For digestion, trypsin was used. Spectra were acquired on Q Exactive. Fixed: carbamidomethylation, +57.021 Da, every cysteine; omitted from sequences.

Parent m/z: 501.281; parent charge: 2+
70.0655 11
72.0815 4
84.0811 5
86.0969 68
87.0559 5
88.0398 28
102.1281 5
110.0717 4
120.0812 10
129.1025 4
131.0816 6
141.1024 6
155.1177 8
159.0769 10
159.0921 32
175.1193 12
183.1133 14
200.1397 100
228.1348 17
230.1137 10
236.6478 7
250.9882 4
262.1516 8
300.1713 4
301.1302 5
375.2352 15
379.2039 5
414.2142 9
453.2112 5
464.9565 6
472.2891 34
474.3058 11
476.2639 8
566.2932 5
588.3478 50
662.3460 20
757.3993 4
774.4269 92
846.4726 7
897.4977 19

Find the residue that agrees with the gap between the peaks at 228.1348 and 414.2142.
Delta = 186.0794; match: tryptophan (W) (residue mass 186.0793).

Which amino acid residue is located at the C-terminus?
That is arginine (R).

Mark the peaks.
- 175.1193: y1
- 262.1516: y2
- 375.2352: y3
- 474.3058: y4
- 588.3478: y5
- 774.4269: y6
- 228.1348: b2
- 414.2142: b3
- 757.3993: y6-NH3
- 379.2039: y6-NH3^2+
- 87.0559: a1
- 200.1397: a2
- 300.1713: int(LW)
- 301.1302: int(WN)
- 72.0815: Imm-V
- 86.0969: Imm-L/I
- 159.0921: Imm-W

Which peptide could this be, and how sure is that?
NLWNVLSR - almost certain, 99%

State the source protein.
Putative vitellogenin-2 (A0A4D5RIF2, Ixodes scapularis), residues 736 to 743; number of other genes with the same peptide: 1.

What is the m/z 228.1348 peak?
That's b2 at m/z 228.1348, in other words the first 2 residues (NL), charge 1+.

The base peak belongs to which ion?
Ion a2 is the peak at m/z 200.1397: the first 2 residues (NL), charge 1+, minus CO.

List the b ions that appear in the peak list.
b2 and b3.